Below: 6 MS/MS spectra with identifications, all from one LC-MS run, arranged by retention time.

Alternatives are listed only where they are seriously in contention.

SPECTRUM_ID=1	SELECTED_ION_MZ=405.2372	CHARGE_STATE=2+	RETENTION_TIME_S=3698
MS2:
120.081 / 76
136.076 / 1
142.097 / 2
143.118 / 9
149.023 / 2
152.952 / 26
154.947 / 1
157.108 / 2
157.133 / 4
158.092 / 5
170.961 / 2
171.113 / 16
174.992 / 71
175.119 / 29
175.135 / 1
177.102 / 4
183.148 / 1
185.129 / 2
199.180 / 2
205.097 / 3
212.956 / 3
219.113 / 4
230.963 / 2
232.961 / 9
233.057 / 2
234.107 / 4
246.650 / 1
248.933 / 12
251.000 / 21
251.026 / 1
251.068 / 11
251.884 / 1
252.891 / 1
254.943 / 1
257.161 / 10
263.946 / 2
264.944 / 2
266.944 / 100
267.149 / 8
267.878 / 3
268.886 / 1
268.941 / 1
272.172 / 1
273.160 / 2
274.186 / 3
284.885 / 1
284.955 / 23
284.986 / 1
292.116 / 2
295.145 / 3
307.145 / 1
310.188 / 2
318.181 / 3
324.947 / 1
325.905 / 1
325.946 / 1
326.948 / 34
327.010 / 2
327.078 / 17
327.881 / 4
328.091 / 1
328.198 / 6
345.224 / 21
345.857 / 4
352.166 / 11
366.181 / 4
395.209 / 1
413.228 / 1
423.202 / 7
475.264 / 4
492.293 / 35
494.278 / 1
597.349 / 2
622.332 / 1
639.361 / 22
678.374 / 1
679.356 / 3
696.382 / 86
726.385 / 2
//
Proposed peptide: IGFFAVR
ID confidence: 99%
Lower-ranked matches: -
Modifications: none
Calculated monoisotopic mass: 808.4596 Da
Precursor error: +0.4 ppm
Matched intensity: 48%
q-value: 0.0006
Protein's organism: Salpingoeca rosetta
Precursor neutral mass: 808.460 Da
Peak identities: immonium F 120.081, a2 143.118, y1-H2O 157.108, y1-NH3 158.092, b2 171.113, y1 175.119, internal GF-CO 177.102, internal GF 205.097, internal FA 219.113, y4++ 246.650, y2-NH3 257.161, internal FF-CO 267.149, y2 274.186, internal FF 295.145, b3 318.181, y3-NH3 328.198, y3 345.224, internal GFF 352.166, internal FFA 366.181, internal GFFA 423.202, y4-NH3 475.264, y4 492.293, y5-NH3 622.332, y5 639.361, y6-NH3 679.356, y6 696.382

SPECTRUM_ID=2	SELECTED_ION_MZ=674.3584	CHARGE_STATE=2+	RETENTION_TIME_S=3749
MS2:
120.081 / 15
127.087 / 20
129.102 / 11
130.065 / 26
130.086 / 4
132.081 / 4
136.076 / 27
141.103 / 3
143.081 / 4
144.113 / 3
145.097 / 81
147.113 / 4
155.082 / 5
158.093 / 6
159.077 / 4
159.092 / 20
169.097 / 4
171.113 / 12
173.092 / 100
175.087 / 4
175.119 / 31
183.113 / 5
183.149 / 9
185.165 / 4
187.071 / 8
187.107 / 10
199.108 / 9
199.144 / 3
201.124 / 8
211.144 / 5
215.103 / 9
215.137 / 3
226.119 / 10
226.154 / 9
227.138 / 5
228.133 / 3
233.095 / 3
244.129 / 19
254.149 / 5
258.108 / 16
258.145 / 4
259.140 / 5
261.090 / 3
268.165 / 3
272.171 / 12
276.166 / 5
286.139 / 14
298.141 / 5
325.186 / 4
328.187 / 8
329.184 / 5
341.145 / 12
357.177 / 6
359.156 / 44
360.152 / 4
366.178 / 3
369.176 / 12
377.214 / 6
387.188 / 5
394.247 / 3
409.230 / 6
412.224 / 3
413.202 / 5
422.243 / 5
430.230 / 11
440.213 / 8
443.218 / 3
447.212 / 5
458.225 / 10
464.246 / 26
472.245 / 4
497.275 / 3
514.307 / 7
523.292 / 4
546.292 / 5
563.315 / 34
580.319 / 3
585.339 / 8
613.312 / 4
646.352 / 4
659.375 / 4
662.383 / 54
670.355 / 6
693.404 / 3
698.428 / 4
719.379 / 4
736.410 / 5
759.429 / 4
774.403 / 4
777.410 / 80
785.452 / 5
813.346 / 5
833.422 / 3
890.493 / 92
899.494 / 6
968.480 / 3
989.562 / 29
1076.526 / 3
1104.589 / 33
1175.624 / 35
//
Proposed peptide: TAADVLDVVSTTR
ID confidence: 99%
Lower-ranked matches: -
Modifications: none
Calculated monoisotopic mass: 1346.7042 Da
Precursor error: -1.4 ppm
Matched intensity: 67%
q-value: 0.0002
Protein's organism: Salpingoeca rosetta
Precursor neutral mass: 1346.702 Da
Peak identities: internal AA 143.081, a2 145.097, b2-H2O 155.082, y1-NH3 158.093, internal AD-CO 159.077, internal VS-H2O 169.097, b2 173.092, y1 175.119, internal AD 187.071, internal VS 187.107, internal VV 199.144, internal DV 215.103, b3-H2O 226.119, b3 244.129, internal AAD 258.108, y2-NH3 259.140, y2 276.166, internal ADV 286.139, internal DVL 328.187, b4-H2O 341.145, internal AADV 357.177, b4 359.156, y3 377.214, a5 430.230, b5-H2O 440.213, b5 458.225, y4 464.246, y5-NH3 546.292, y5 563.315, y6 662.383, y7 777.410, y8 890.493, y9 989.562, y10 1104.589, y11 1175.624

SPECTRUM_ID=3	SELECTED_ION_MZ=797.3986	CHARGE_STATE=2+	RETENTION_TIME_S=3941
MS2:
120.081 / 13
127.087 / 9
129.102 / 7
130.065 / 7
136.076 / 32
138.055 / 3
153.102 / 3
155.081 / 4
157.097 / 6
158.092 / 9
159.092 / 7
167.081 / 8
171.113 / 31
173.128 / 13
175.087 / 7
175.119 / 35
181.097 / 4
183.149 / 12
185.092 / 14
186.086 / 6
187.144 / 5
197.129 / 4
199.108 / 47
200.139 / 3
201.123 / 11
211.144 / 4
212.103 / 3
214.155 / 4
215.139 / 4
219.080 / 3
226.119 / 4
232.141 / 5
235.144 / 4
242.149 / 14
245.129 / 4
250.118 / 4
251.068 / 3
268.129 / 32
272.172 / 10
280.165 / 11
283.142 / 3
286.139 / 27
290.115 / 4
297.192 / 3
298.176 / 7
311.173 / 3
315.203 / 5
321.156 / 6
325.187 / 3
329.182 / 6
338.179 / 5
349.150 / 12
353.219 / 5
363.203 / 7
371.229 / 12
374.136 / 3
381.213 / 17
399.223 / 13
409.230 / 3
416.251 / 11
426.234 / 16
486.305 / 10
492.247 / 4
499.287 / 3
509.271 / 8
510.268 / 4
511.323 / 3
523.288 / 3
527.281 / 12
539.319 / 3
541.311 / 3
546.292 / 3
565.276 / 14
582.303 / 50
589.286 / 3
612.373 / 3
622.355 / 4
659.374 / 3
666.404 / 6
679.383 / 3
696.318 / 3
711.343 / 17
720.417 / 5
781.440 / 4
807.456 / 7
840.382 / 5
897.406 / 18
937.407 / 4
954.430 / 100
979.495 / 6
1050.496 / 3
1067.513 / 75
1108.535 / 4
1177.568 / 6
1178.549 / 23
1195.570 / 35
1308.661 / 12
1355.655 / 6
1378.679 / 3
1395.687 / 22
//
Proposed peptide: TPSLQLGGEEPFYR
ID confidence: 99%
Lower-ranked matches: -
Modifications: none
Calculated monoisotopic mass: 1592.7835 Da
Precursor error: -0.5 ppm
Matched intensity: 76%
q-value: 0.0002
Protein's organism: Salpingoeca rosetta
Precursor neutral mass: 1592.783 Da
Peak identities: immonium F 120.081, immonium Y 136.076, internal PS-CO 157.097, y1-NH3 158.092, internal PS-H2O 167.081, a2 171.113, internal SL-CO 173.128, y1 175.119, b2-H2O 181.097, internal PS 185.092, b2 199.108, internal SL 201.123, internal LQ-CO 214.155, internal LQ 242.149, internal PF 245.129, b3-H2O 268.129, internal PSL-H2O 280.165, b3 286.139, internal PSL 298.176, internal SLQ-H2O 311.173, y2-NH3 321.156, internal SLQ 329.182, y2 338.179, a4 371.229, b4-H2O 381.213, b4 399.223, internal PSLQ 426.234, a5 499.287, b5-H2O 509.271, b5 527.281, internal PSLQL 539.319, y4-NH3 565.276, y4 582.303, y10-H2O++ 589.286, b6-H2O 622.355, b7-H2O 679.383, y5 711.343, y6 840.382, y7 897.406, y8-NH3 937.407, y8 954.430, y9-NH3 1050.496, y9 1067.513, y10-H2O 1177.568, y10-NH3 1178.549, y10 1195.570, y11 1308.661, y12 1395.687

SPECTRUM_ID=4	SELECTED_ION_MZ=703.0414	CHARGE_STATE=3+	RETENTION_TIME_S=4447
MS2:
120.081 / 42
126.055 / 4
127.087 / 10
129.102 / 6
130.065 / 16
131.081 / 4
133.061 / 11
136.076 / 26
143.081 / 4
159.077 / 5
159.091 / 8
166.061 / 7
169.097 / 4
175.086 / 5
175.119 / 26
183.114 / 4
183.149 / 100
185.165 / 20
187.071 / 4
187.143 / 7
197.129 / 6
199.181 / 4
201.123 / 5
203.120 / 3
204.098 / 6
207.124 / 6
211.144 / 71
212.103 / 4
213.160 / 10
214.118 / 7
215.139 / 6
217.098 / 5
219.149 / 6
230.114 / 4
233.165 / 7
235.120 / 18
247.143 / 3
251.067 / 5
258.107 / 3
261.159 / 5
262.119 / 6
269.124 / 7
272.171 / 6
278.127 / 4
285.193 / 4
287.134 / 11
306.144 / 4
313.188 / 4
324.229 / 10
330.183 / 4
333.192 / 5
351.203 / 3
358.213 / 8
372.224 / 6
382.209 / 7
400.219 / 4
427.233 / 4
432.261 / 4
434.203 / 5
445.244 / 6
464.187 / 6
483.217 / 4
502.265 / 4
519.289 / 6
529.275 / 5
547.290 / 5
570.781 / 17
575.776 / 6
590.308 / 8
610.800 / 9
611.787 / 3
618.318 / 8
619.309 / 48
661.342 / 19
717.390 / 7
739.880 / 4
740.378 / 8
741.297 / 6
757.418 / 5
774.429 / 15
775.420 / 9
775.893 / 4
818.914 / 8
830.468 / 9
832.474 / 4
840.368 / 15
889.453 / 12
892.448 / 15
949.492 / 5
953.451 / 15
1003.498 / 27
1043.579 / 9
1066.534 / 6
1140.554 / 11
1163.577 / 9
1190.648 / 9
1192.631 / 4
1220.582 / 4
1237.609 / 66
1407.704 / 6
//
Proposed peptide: IPIFSAAGLPHNDIAAQICR
ID confidence: 90%
Lower-ranked matches: -
Protein's organism: Salpingoeca rosetta
Precursor neutral mass: 2106.102 Da
Peak identities: immonium F 120.081, internal SA-CO 131.081, internal AA 143.081, internal SA 159.077, y1 175.119, a2 183.149, internal PH-CO 207.124, b2 211.144, internal SAA-H2O 212.103, internal IC 217.098, internal SAA 230.114, internal IF-CO 233.165, internal PH 235.120, internal IF 261.159, y2 278.127, internal SAAG 287.134, internal FSA 306.144, internal AQI 313.188, b3 324.229, internal PIF 358.213, internal PIFS 445.244, internal PHND 464.187, y10++ 570.781, y5 590.308, y11-NH3++ 610.800, y11++ 619.309, y6 661.342, y14++ 739.880, y14++ isotope 740.378, b8 757.418, y7 774.429, y16++ 818.914, y8 889.453, y17++ 892.448, y9 1003.498, y10 1140.554, y11-NH3 1220.582, y11 1237.609, y13 1407.704

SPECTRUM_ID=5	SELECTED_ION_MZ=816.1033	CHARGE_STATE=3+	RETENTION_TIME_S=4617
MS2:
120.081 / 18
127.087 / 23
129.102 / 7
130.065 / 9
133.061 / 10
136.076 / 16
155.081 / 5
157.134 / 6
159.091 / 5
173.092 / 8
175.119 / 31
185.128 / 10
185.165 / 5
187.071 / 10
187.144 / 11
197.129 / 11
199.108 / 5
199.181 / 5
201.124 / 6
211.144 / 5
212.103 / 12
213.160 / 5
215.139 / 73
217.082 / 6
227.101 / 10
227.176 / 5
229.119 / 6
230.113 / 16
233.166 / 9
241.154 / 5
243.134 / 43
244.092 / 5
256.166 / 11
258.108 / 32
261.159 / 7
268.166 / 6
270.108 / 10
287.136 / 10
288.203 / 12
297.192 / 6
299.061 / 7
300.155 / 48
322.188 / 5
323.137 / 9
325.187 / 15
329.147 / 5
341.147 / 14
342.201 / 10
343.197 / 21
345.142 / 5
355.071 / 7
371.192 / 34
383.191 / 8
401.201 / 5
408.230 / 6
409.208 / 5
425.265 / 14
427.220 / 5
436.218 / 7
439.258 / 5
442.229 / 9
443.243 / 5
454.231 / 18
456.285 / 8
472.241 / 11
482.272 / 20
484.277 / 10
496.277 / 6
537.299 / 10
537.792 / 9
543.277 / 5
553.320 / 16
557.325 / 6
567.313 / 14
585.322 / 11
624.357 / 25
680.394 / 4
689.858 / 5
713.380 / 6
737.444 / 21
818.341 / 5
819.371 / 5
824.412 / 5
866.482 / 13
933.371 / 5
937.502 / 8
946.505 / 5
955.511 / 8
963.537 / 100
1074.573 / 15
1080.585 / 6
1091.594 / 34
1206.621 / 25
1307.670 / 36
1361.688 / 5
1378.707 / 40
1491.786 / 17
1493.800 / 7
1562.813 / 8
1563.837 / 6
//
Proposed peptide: LEGATLLDAALATDQPELAQHIR
ID confidence: 99%
Lower-ranked matches: -
Modifications: none
Calculated monoisotopic mass: 2445.2864 Da
Precursor error: +0.7 ppm
Matched intensity: 73%
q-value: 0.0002
Protein's organism: Salpingoeca rosetta
Precursor neutral mass: 2445.288 Da
Peak identities: internal AT-H2O 155.081, internal AL-CO 157.134, internal AT 173.092, y1 175.119, internal AL 185.128, internal EG 187.071, internal PE-CO 199.108, internal LL-CO 199.181, internal LD-CO 201.124, internal GAT-H2O 212.103, a2 215.139, internal TD 217.082, internal PE 227.101, internal LL 227.176, internal LD 229.119, internal GAT 230.113, b2 243.134, internal DQ 244.092, internal AAL 256.166, internal EGA 258.108, y2 288.203, b3 300.155, internal DQP 341.147, internal LLD 342.201, a4 343.197, internal TDQ 345.142, b4 371.192, internal LATD 401.201, y3 425.265, internal ELAQ 442.229, b5-H2O 454.231, b5 472.241, y8++ 482.272, y9-H2O++ 537.299, y9-NH3++ 537.792, y4 553.320, a6 557.325, b6-H2O 567.313, b6 585.322, y5 624.357, b7-H2O 680.394, y12++ 689.858, y6 737.444, y7 866.482, b10-H2O 937.502, y8-NH3 946.505, b10 955.511, y8 963.537, y9-NH3 1074.573, y9 1091.594, y10 1206.621, y11 1307.670, y12-NH3 1361.688, y12 1378.707, y13 1491.786

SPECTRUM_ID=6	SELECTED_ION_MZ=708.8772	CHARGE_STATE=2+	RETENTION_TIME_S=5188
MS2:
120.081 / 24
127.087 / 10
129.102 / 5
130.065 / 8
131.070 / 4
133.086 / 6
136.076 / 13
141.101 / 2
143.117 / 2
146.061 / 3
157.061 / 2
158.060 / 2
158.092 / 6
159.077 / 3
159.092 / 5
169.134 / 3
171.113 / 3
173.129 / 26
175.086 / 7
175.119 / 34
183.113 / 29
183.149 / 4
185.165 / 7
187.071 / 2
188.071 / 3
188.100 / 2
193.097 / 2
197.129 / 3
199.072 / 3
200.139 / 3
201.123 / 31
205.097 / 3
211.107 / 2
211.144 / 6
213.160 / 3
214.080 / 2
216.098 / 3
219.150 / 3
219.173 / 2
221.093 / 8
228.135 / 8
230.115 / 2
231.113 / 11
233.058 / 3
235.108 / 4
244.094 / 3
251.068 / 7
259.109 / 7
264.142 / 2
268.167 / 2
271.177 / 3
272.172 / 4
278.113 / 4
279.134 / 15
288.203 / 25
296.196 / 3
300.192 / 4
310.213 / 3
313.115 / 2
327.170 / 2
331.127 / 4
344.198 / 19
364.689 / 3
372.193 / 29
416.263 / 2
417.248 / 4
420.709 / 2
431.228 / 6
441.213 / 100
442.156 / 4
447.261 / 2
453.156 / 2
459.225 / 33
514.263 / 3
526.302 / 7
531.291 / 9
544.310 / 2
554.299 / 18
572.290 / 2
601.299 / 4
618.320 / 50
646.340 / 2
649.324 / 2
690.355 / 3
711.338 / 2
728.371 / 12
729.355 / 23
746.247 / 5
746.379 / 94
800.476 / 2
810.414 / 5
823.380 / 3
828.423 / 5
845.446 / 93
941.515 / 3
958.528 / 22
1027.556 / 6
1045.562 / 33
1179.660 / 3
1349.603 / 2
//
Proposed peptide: [-17.0265]-QFISLVQSNELR
ID confidence: 99%
Lower-ranked matches: -
Modifications: cyclisation to pyroglutamate on the N-terminus
Calculated monoisotopic mass: 1415.7409 Da
Precursor error: -0.7 ppm
Matched intensity: 78%
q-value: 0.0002
Protein's organism: Salpingoeca rosetta
Precursor neutral mass: 1415.740 Da
Peak identities: immonium F 120.081, y1-NH3 158.092, internal IS-CO 173.129, y1 175.119, internal IS-H2O 183.113, internal LV-CO 185.165, internal VQ-CO 200.139, internal IS 201.123, internal LV 213.160, internal QS 216.098, internal VQ 228.135, a2 231.113, internal NE 244.094, b2 259.109, y2-NH3 271.177, y2 288.203, internal SLV 300.192, internal SNE-H2O 313.115, internal SNE 331.127, a3 344.198, y6-H2O++ 364.689, b3 372.193, y3 417.248, a4 431.228, b4-H2O 441.213, b4 459.225, y4-NH3 514.263, y4 531.291, b5-H2O 554.299, y5-NH3 601.299, y5 618.320, y6-H2O 728.371, y6-NH3 729.355, y6 746.379, y7-NH3 828.423, y7 845.446, y8-NH3 941.515, y8 958.528, y9-H2O 1027.556, y9 1045.562

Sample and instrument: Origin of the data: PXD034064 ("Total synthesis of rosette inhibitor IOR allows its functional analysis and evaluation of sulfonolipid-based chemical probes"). The protease here was trypsin.